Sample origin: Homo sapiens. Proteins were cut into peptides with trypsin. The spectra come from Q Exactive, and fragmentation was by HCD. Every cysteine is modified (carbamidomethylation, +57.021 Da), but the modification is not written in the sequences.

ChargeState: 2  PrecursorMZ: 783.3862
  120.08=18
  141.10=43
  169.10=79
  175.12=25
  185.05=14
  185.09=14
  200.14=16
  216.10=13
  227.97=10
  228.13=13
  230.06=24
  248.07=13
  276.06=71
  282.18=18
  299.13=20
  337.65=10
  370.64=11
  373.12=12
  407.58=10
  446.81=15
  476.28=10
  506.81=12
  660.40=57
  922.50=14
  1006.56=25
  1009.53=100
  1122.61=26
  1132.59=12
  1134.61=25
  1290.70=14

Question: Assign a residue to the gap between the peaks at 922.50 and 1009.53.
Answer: The gap is 87.03, which matches serine (S), residue mass 87.03.

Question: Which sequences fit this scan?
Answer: CDPALSFDAISTLR - almost certain, 99%

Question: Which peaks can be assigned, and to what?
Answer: imm. F (120.08) | int PA-CO (141.10) | int PA (169.10) | y1 (175.12) | a2 (248.07) | b2 (276.06) | int PAL (282.18) | b3 (373.12) | y4 (476.28) | y6 (660.40) | y8 (922.50) | y9 (1009.53) | y10 (1122.61) | y12 (1290.70)

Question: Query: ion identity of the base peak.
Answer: The peak at m/z 1009.53 is y9: the last 9 residues (SFDAISTLR), charge 1+.

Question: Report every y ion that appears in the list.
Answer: y1, y4, y6, y8, y9, y10 and y12.

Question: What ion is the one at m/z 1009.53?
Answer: You are looking at y9 at m/z 1009.53, which corresponds to the last 9 residues (SFDAISTLR), charge 1+.